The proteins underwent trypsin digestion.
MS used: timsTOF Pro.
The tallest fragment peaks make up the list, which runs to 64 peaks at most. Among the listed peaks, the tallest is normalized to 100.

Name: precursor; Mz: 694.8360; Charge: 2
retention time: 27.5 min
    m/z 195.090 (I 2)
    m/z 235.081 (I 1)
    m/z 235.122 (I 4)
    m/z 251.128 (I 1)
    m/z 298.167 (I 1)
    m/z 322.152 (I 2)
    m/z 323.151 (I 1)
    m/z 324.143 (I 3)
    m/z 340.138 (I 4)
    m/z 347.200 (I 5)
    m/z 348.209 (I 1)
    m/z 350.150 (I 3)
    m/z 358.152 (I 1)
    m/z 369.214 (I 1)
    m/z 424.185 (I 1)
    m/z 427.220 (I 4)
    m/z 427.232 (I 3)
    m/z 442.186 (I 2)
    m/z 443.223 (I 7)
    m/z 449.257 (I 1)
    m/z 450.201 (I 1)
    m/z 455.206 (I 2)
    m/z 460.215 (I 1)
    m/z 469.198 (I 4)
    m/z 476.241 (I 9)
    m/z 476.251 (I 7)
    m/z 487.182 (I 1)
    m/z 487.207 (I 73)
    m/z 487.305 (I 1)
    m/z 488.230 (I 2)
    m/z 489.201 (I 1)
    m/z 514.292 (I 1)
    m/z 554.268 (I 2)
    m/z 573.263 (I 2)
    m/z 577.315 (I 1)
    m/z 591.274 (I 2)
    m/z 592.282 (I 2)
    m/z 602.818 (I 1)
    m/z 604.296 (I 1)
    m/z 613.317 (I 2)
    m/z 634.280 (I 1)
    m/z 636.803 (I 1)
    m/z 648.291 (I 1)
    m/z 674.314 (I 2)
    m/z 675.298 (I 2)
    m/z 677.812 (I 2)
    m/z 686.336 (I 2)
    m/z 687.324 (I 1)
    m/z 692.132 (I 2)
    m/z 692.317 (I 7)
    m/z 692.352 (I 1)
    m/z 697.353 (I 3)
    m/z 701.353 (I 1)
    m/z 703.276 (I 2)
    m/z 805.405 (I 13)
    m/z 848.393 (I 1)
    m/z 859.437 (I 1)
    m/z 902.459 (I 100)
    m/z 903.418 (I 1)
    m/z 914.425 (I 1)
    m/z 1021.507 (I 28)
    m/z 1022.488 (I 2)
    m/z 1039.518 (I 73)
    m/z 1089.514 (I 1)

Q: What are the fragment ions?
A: y3 +TAR at 347.200, y4 +E at 476.251, y5 +D at 591.274, y6 +T at 692.317, y7 +L at 805.405, y8 +P at 902.459, y9 +H at 1039.518, b2 +YW at 350.150, b3 +H at 487.207, b5 +PL at 697.353, y5-H2O at 573.263, y6-H2O at 674.314, y6-NH3 at 675.298, y8-NH3(2+) at 443.223, y9-H2O at 1021.507, y9-NH3 at 1022.488, y10-H2O(2+) at 604.296, b3-H2O at 469.198, a2 at 322.152, internal-WH at 324.143, internal-PLTD at 427.220

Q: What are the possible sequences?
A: YWHPLTDETAR, 0.99

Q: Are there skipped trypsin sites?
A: No, none.